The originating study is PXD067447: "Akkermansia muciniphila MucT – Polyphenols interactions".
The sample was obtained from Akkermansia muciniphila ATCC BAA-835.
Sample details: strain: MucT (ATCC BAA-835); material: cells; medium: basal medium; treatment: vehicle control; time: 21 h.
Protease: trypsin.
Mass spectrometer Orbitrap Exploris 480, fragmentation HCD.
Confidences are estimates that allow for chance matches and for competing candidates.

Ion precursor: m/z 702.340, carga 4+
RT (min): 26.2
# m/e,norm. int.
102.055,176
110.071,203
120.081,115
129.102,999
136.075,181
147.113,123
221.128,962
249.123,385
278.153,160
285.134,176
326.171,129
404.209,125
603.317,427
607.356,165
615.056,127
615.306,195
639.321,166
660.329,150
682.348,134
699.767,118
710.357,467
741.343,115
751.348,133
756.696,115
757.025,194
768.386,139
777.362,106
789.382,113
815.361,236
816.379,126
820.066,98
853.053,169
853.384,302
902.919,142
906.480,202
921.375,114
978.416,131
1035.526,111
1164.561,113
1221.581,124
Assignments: 102.055: immonium E, 110.071: immonium H, 120.081: immonium F, 136.075: immonium Y, 607.356: y5+, 615.056: y22++++, 615.306: y22++++ isotope
What it could be:
#1 YGEPHVAYCESHDQALVGDKTLAFR: 60%
#2 another sequence or form: 40%